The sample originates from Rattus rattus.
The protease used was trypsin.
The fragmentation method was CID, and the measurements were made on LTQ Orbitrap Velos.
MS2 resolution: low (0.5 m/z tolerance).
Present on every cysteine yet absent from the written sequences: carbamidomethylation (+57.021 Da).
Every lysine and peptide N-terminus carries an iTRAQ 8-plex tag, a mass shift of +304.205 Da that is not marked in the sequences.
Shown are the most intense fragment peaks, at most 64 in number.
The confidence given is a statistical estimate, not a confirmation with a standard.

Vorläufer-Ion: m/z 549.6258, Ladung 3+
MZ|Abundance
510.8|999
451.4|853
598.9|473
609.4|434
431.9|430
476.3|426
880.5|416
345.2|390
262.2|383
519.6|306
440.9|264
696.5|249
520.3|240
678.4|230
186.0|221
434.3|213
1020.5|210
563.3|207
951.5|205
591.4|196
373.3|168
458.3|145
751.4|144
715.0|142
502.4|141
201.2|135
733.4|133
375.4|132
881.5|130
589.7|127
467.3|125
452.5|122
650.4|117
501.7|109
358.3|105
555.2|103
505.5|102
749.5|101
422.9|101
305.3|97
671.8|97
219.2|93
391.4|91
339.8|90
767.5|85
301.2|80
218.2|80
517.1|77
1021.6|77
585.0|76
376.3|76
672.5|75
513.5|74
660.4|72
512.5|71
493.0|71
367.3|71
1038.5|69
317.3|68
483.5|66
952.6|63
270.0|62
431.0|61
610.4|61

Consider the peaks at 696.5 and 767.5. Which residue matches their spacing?
Delta = 71.0; match: alanine (A) (residue mass 71.0).

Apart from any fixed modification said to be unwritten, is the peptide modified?
No reportable modification.

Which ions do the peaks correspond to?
[(270.0, "y2^2"), (305.3, "y3^2"), (375.4, "y5-18^2"), (431.9, "b5-18^2"), (434.3, "b1"), (440.9, "b5^2"), (451.4, "y1"), (452.5, "y1 M+1"), (467.3, "b6-18^2"), (476.3, "b6^2"), (510.8, "b7-18^2"), (519.6, "b7^2"), (563.3, "b2"), (591.4, "y3-18"), (598.9, "b9^2"), (609.4, "y3"), (610.4, "y3 M+1"), (650.4, "b3"), (678.4, "y4-18"), (696.5, "y4"), (733.4, "b4-18"), (749.5, "y5-18"), (751.4, "b4"), (767.5, "y5"), (880.5, "b5"), (881.5, "b5 M+1"), (951.5, "b6"), (952.6, "b6 M+1"), (1020.5, "b7-18"), (1021.6, "b7-18 M+1"), (1038.5, "b7")]

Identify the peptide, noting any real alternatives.
1. EESTEASASK - 99%

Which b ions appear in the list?
b1, b2, b3, b4, b5, b6, b7 and b9.

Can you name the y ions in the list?
y1, y2, y3, y4 and y5.